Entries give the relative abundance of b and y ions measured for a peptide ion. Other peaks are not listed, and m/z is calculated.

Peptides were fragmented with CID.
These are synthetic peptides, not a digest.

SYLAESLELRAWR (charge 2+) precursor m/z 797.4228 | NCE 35
1419.727   5483 [b12]
1343.743   158 [y11]
1233.647   2090 [b11]
1230.659   709 [y10]
1162.610   3501 [b10]
1159.622   1009 [y9]
1030.579   1705 [y8]
1006.509   317 [b9]
943.547   341 [y7]
893.425   594 [b8]
830.463   1097 [y6]
764.383   1753 [b7]
710.367   464 [b12²⁺]
701.421   7676 [y5]
672.375   2622 [y11²⁺]
651.298   1354 [b6]
617.327   789 [b11²⁺]
615.833   1614 [y10²⁺]
588.336   655 [y4]
580.315   759 [y9²⁺]
564.266   804 [b5]
515.793   10000 [y8²⁺]
472.277   443 [y7²⁺]
435.224   815 [b4]
432.235   3228 [y3]
364.187   2216 [b3]
361.198   1174 [y2]
251.103   1478 [b2]

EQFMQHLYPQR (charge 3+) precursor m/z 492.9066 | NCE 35
1077.482   4 [b8]
941.495   7 [y7]
914.419   4 [b7]
813.437   47 [y6]
801.335   28 [b6]
676.378   99 [y5]
674.335   80 [y10²⁺]
664.276   14 [b5]
651.800   12 [b10²⁺]
610.306   6729 [y9²⁺]
563.294   504 [y4]
539.245   190 [b8²⁺]
536.771   8032 [y8²⁺]
471.251   10000 [y7²⁺]
457.713   177 [b7²⁺]
407.222   3440 [y6²⁺]
405.177   74 [b3]
401.171   659 [b6²⁺]
400.230   4128 [y3]
338.692   72 [y5²⁺]
303.178   59 [y2]
282.150   112 [y4²⁺]
258.108   202 [b2]
200.619   273 [y3²⁺]
175.119   67 [y1]

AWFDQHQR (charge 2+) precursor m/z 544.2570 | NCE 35
1016.470   18 [y7]
913.395   1226 [b7]
830.390   10000 [y6]
785.337   2141 [b6]
683.322   5464 [y5]
648.278   429 [b5]
568.295   3923 [y4]
520.219   1520 [b4]
508.738   2607 [y7²⁺]
440.236   2209 [y3]
415.699   9478 [y6²⁺]
405.192   692 [b3]
393.172   6 [b6²⁺]
342.165   195 [y5²⁺]
303.178   2854 [y2]
284.651   288 [y4²⁺]
258.124   4873 [b2]
175.119   634 [y1]

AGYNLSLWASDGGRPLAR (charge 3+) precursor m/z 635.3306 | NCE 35
1292.591   7 [b13]
1235.569   2 [b12]
1185.612   4 [y11]
1178.548   45 [b11]
1063.521   138 [b10]
999.533   68 [y10]
976.489   199 [b9]
928.496   65 [y9]
905.452   249 [b8]
888.463   1169 [y16²⁺]
865.436   87 [b17²⁺]
841.464   146 [y8]
829.918   165 [b16²⁺]
806.931   1805 [y15²⁺]
773.376   243 [b15²⁺]
749.910   2939 [y14²⁺]
726.437   340 [y7]
724.849   229 [b14²⁺]
719.372   423 [b7]
693.368   10000 [y13²⁺]
669.415   95 [y6]
649.852   3342 [y12²⁺]
612.394   648 [y5]
606.288   581 [b6]
593.310   6626 [y11²⁺]
519.256   1000 [b5]
500.270   2064 [y10²⁺]
464.752   1122 [y9²⁺]
456.293   433 [y4]
421.236   925 [y8²⁺]
406.172   254 [b4]
363.722   837 [y7²⁺]
359.240   90 [y3]
335.211   112 [y6²⁺]
306.701   35 [y5²⁺]
292.129   191 [b3]
246.156   77 [y2]
180.124   4 [y3²⁺]

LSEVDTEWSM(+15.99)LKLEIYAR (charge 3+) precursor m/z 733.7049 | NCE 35
1435.677   11 [b12]
1425.756   10 [y11]
1307.582   124 [b11]
1239.677   56 [y10]
1194.498   75 [b10]
1047.463   74 [b9]
1043.512   3909 [y17²⁺]
1005.609   131 [y8]
999.996   9067 [y16²⁺]
977.479   99 [b16²⁺]
960.431   297 [b8]
935.474   7158 [y15²⁺]
895.948   79 [b15²⁺]
892.525   141 [y7]
885.940   10000 [y14²⁺]
839.406   216 [b14²⁺]
828.427   3342 [y13²⁺]
777.903   1819 [y12²⁺]
774.352   543 [b7]
764.430   783 [y6]
718.342   449 [b12²⁺]
713.382   3213 [y11²⁺]
651.346   513 [y5]
645.309   268 [b6]
620.342   1122 [y10²⁺]
576.826   862 [y9²⁺]
544.261   669 [b5]
522.303   411 [y4]
503.308   254 [y8²⁺]
446.766   395 [y7²⁺]
429.234   765 [b4]
409.219   349 [y3]
330.166   730 [b3]
326.177   150 [y5²⁺]
246.156   95 [y2]

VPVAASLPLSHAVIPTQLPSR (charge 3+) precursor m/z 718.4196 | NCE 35
1628.948   6 [y15]
1515.864   26 [y14]
1355.805   603 [b14]
1305.727   39 [y12]
1242.720   673 [b13]
1218.695   29 [y11]
1143.652   313 [b12]
1081.636   670 [y10]
1072.615   29 [b11]
1027.591   535 [y20²⁺]
1010.599   1598 [y9]
979.065   4800 [y19²⁺]
946.554   23 [b19²⁺]
935.556   45 [b10]
929.531   6265 [y18²⁺]
911.531   2588 [y8]
898.027   315 [b18²⁺]
894.012   3904 [y17²⁺]
858.494   4390 [y16²⁺]
848.524   362 [b9]
841.485   94 [b17²⁺]
814.978   1024 [y15²⁺]
798.447   10000 [y7]
777.456   221 [b16²⁺]
758.436   3545 [y14²⁺]
709.909   354 [y13²⁺]
701.394   592 [y6]
678.406   4006 [b14²⁺]
653.367   261 [y12²⁺]
638.387   562 [b7]
621.864   3479 [b13²⁺]
609.851   312 [y11²⁺]
600.346   402 [y5]
572.330   3540 [b12²⁺]
541.322   16 [y10²⁺]
536.811   1218 [b11²⁺]
525.303   310 [b6]
472.288   450 [y4]
456.269   478 [y8²⁺]
438.271   721 [b5]
399.727   1390 [y7²⁺]
367.234   413 [b4]
359.204   399 [y3]
351.201   24 [y6²⁺]
300.677   16 [y5²⁺]
296.197   312 [b3]
262.151   22 [y2]

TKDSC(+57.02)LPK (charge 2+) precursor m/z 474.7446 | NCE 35
847.434   144 [y7]
802.376   511 [b7]
719.339   10000 [y6]
705.324   1092 [b6]
604.312   2122 [y5]
592.240   508 [b5]
517.280   717 [y4]
432.209   970 [b4]
424.221   1864 [y7²⁺]
401.692   566 [b7²⁺]
360.173   539 [y6²⁺]
357.250   605 [y3]
353.165   442 [b6²⁺]
345.177   1091 [b3]
296.623   212 [b5²⁺]
259.144   148 [y4²⁺]
244.166   1472 [y2]
230.150   1428 [b2]
216.608   56 [b4²⁺]
147.113   307 [y1]

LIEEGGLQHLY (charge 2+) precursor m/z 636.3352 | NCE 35
1158.579   199 [y10]
1090.589   1128 [b10]
1045.495   10000 [y9]
977.505   1835 [b9]
916.452   4302 [y8]
840.446   1043 [b8]
787.410   5786 [y7]
730.388   2234 [y6]
712.388   970 [b7]
673.367   1117 [y5]
599.304   721 [b6]
579.793   694 [y10²⁺]
560.283   2108 [y4]
545.798   5049 [b10²⁺]
542.282   1064 [b5]
523.251   2539 [y9²⁺]
489.256   2832 [b9²⁺]
485.261   1962 [b4]
432.224   2632 [y3]
394.208   317 [y7²⁺]
356.218   1388 [b3]
337.187   88 [y5²⁺]
295.165   803 [y2]
227.175   2900 [b2]
182.081   246 [y1]

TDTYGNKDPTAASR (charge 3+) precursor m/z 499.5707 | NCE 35
1235.554   4 [b12]
1093.480   46 [b10]
992.432   24 [b9]
895.379   2913 [b8]
845.448   33 [y8]
780.352   242 [b7]
717.353   482 [y7]
698.329   531 [y13²⁺]
661.797   188 [b13²⁺]
652.257   273 [b6]
640.815   10000 [y12²⁺]
618.281   293 [b12²⁺]
602.326   4514 [y6]
590.291   3228 [y11²⁺]
582.762   1077 [b11²⁺]
547.243   1764 [b10²⁺]
538.214   1903 [b5]
508.760   2844 [y10²⁺]
505.273   1006 [y5]
496.720   6 [b9²⁺]
481.193   1721 [b4]
480.249   493 [y9²⁺]
448.193   7700 [b8²⁺]
423.227   459 [y8²⁺]
404.225   4084 [y4]
359.180   347 [y7²⁺]
333.188   2000 [y3]
318.130   1333 [b3]
301.666   7271 [y6²⁺]
262.151   395 [y2]
253.140   59 [y5²⁺]
217.082   2468 [b2]
202.616   132 [y4²⁺]
175.119   135 [y1]
167.098   10 [y3²⁺]

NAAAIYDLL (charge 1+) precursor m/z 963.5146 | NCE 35
849.472   104 [y8]
832.420   10000 [b8]
778.435   318 [y7]
719.336   2883 [b7]
707.397   442 [y6]
636.360   695 [y5]
604.309   1220 [b6]
523.276   397 [y4]
441.246   1677 [b5]
360.213   37 [y3]
328.162   786 [b4]

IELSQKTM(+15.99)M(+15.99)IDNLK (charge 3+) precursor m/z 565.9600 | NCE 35
1125.564   3 [y9]
997.469   26 [y8]
947.487   23 [b8]
896.422   16 [y7]
800.451   26 [b7]
791.894   1076 [y13²⁺]
775.384   44 [b13²⁺]
749.386   67 [y6]
727.373   10000 [y12²⁺]
718.842   672 [b12²⁺]
699.404   28 [b6]
670.831   2559 [y11²⁺]
661.820   153 [b11²⁺]
627.315   451 [y10²⁺]
604.307   24 [b10²⁺]
602.351   43 [y5]
571.309   15 [b5]
547.765   174 [b9²⁺]
499.238   123 [y8²⁺]
489.267   58 [y4]
474.247   101 [b8²⁺]
448.714   40 [y7²⁺]
443.250   69 [b4]
400.729   4 [b7²⁺]
375.197   34 [y6²⁺]
374.240   84 [y3]
356.218   236 [b3]
350.205   17 [b6²⁺]
301.679   3 [y5²⁺]
260.197   12 [y2]
245.137   23 [y4²⁺]
243.134   1447 [b2]